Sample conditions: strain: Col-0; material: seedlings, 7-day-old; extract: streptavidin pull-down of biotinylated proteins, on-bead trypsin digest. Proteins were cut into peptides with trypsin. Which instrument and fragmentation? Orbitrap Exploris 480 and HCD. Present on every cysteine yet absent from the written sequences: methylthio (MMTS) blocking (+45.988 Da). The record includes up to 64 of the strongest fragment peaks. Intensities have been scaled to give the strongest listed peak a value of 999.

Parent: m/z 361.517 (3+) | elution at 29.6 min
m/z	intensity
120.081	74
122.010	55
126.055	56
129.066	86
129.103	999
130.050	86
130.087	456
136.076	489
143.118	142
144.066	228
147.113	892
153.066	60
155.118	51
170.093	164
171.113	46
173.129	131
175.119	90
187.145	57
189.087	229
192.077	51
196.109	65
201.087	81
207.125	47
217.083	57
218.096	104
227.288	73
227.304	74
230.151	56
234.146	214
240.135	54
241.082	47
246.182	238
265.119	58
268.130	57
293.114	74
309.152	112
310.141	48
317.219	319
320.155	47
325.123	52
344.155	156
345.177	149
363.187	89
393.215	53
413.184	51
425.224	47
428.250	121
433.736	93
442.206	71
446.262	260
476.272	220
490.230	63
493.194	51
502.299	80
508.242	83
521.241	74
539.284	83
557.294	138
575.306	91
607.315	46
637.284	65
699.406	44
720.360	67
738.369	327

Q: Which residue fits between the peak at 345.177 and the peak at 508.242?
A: The residue mass of tyrosine (Y) is 163.063, which matches the gap of 163.065.

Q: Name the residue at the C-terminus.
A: That is lysine (K).

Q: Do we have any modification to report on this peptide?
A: No, nothing to report.

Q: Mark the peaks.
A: 147.11 = y1 | 246.18 = y2 | 317.22 = y3 | 446.26 = y4 | 575.31 = y5 | 738.37 = y6 | 433.74 = y7 2+ | 217.08 = b2 | 345.18 = b3 | 508.24 = b4 | 637.28 = b5 | 129.10 = y1-H2O | 130.09 = y1-NH3 | 428.25 = y4-H2O | 557.29 = y5-H2O | 720.36 = y6-H2O | 425.22 = y7-NH3 2+ | 490.23 = b4-H2O | 310.14 = b5-H2O 2+ | 189.09 = a2 | 143.12 = int. AV-CO | 171.11 = int. AV | 201.09 = int. EA | 230.15 = int. TK | 265.12 = int. YE-CO | 293.11 = int. YE | 393.22 = int. TKY | 493.19 = int. YEEA | 136.08 = imm Y

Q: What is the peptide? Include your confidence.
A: DTKYEEAVK
P(correct): 99%